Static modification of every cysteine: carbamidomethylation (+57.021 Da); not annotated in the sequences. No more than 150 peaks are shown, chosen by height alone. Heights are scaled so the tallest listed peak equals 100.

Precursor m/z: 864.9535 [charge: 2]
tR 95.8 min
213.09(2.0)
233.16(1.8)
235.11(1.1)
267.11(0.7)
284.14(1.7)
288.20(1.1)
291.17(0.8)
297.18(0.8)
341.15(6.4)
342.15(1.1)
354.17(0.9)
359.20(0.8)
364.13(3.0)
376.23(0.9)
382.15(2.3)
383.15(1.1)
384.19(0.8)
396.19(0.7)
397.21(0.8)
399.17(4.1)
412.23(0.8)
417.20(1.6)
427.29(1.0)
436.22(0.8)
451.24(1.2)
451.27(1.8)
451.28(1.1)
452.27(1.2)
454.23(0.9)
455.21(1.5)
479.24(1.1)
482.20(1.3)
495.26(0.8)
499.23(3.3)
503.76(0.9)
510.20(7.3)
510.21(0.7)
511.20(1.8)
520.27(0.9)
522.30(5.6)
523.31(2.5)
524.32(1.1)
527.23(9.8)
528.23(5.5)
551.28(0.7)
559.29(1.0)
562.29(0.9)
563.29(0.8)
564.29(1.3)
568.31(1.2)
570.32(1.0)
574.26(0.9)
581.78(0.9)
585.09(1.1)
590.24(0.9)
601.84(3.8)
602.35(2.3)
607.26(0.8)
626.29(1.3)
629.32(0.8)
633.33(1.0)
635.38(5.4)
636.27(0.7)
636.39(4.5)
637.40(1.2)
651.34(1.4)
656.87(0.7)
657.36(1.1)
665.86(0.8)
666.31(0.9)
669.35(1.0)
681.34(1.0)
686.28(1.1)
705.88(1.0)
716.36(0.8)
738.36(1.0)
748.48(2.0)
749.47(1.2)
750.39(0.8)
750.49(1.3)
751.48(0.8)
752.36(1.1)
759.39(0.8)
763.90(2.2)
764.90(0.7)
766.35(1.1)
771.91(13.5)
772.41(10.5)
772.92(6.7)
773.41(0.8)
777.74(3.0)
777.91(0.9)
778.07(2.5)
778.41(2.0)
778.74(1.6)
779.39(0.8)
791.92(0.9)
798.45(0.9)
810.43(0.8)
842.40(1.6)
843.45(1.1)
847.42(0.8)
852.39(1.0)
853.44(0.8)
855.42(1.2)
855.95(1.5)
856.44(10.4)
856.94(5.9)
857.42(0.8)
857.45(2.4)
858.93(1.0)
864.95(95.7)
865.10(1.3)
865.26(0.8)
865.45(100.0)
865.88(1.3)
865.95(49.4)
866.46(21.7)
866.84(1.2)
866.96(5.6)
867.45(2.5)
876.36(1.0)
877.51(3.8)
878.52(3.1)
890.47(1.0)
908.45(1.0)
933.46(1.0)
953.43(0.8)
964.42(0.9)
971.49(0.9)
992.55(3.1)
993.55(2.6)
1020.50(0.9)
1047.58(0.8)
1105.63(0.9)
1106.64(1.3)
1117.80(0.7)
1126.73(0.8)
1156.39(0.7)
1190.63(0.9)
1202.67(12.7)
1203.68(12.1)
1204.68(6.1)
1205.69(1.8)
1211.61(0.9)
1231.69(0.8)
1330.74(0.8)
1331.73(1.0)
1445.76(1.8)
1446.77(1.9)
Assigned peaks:
int PD	213.09
int AY	235.11
b_2	284.14
y_2	288.20
int PDQ	341.15
int PDQ isotope	342.15
b_3	399.17
y_3	451.27
y_3 isotope	452.27
int DQPL	454.23
int PLDE	455.21
a_4	499.23
b_4-NH3	510.20
b_4-NH3 isotope	511.20
y_4	522.30
b_4	527.23
b_4 isotope	528.23
int PDQPL	551.28
y_10++	601.84
y_10++ isotope	602.35
b_5-NH3	607.26
y_5	635.38
y_11-H2O++	656.87
y_11-NH3++	657.36
y_11++	665.86
int PDQPLD	666.31
y_6	748.48
y_13++	771.91
y_13++ isotope	772.41
y_13++ 2nd isotope	772.92
b_7	852.39
precursor-H2O++	855.95
precursor-NH3++	856.44
precursor-NH3++ isotope	856.94
precursor-NH3++ 2nd isotope	857.45
precursor++	864.95
precursor++ isotope	865.45
precursor++ 2nd isotope	865.95
precursor++ 3rd isotope	866.46
y_7	877.51
y_7 isotope	878.52
b_8-NH3	964.42
y_8	992.55
y_8 isotope	993.55
y_9	1105.63
y_10	1202.67
y_10 isotope	1203.68
y_10 2nd isotope	1204.68
y_10 3rd isotope	1205.69
y_11	1330.74
y_11 isotope	1331.73
y_12	1445.76
y_12 isotope	1446.77
Match: WPDQPLDEIIAYIR (confident, 99%)
Chemical formula: C81H121N19O23
Calculated monoisotopic mass: 1727.8883 Da
Bonds covered: 12 of 13
Neutral mass: 1727.892 Da
Order not fixed by the main ion series: I13-R14

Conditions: The sample derives from Adineta vaga. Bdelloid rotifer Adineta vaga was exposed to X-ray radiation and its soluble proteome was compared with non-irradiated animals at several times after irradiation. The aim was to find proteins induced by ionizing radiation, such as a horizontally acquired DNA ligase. The peptides result from digestion with trypsin. Spectra from timsTOF Pro.